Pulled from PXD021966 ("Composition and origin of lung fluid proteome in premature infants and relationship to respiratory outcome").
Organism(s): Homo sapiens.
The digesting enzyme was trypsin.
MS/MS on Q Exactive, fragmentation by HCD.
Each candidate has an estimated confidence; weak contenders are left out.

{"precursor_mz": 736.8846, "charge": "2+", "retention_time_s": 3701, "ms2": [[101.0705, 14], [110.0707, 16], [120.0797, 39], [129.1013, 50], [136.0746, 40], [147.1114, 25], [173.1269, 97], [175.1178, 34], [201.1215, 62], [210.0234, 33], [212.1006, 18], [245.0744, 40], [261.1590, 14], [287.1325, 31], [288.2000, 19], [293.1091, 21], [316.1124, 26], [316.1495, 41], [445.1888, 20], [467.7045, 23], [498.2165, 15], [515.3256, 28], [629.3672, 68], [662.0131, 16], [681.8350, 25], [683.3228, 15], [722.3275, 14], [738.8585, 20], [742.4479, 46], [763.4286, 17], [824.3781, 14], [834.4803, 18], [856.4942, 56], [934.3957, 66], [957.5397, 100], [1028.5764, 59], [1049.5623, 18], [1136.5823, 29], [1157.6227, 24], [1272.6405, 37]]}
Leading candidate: SLDEATNLNGGLLR
Confidence: 99%
Modified residues: none; Molecular formula: C61H105N19O23; Precursor mass error: -5.7 ppm; Explained intensity: 59%; Cleavages seen: 10 of 13; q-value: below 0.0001; Protein: Inter-alpha-trypsin inhibitor heavy chain H1 (ITIH1, P19827); Taxon: Homo sapiens; Observed mass: 1471.755 Da; Termini: one end was not made by the enzyme; Stretches of unproven order: S1-L2, G10-L12
Marked peaks:
- a(2), 173.1269
- y(1), 175.1178
- b(2), 201.1215
- internal-DE, 245.0744
- internal-ATN, 287.1325
- y(2), 288.2000
- internal-DEA, 316.1124
- b(3), 316.1495
- b(4), 445.1888
- b(5)-18, 498.2165
- y(5), 515.3256
- y(6), 629.3672
- y(7), 742.4479
- y(8), 856.4942
- y(9), 957.5397
- y(10), 1028.5764
- y(11), 1157.6227
- y(12), 1272.6405